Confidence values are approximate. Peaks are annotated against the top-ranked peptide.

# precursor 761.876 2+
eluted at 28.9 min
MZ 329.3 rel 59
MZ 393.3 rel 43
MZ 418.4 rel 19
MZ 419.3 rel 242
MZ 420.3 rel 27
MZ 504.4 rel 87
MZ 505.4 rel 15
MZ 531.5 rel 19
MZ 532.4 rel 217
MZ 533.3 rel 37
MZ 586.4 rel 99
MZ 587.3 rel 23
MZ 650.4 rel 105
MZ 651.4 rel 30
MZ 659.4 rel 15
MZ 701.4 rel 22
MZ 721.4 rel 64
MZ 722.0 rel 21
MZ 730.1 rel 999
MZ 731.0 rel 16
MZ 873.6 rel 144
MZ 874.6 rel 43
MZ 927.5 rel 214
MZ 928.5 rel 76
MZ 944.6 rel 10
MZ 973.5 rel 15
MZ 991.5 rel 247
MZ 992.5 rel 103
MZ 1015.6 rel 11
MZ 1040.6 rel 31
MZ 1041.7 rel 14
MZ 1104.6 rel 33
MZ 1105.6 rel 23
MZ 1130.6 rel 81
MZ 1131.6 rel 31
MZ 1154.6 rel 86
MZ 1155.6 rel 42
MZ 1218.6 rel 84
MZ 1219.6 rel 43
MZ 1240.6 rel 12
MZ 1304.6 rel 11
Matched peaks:
| m/z | ion |
|---|---|
| 393.3 | y3 |
| 650.4 | y6 |
| 991.5 | y9 |
| 1104.6 | y10 |
| 419.3 | b1 |
| 532.4 | b2 |
| 873.6 | b5 |
| 944.6 | b6 |
| 1015.6 | b7 |
| 1130.6 | b8 |
| 973.5 | y9-H2O |
| 927.5 | b6-NH3 |
| 504.4 | a2 |
| 420.3 | b1 iso1 |
| 533.3 | b2 iso1 |
| 651.4 | y6 iso1 |
| 874.6 | b5 iso1 |
| 928.5 | b6-NH3 iso1 |
| 992.5 | y9 iso1 |
| 1105.6 | y10 iso1 |
| 1131.6 | b8 iso1 |
Suggested sequence: [iTRAQ8plex]-NIPEDAADM[Oxidation]AR
Confidence in the match: very high, 99%
Matched intensity: 52%
Cleavages seen: 6 of 10
From protein: Bifunctional purine biosynthesis protein ATIC (Atic, O35567)
Position in protein: 80-90
Neutral mass: 1521.737 Da
Order taken from the database: P3-D5, M9-R11

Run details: Species: Rattus rattus. Sample details: material: INS-1E insulinoma cells; strain: INS-1E. Protein digestion was performed with trypsin. Data were collected with CID fragmentation on LTQ Orbitrap Velos. Expect fragment mass errors of up to 0.5 m/z.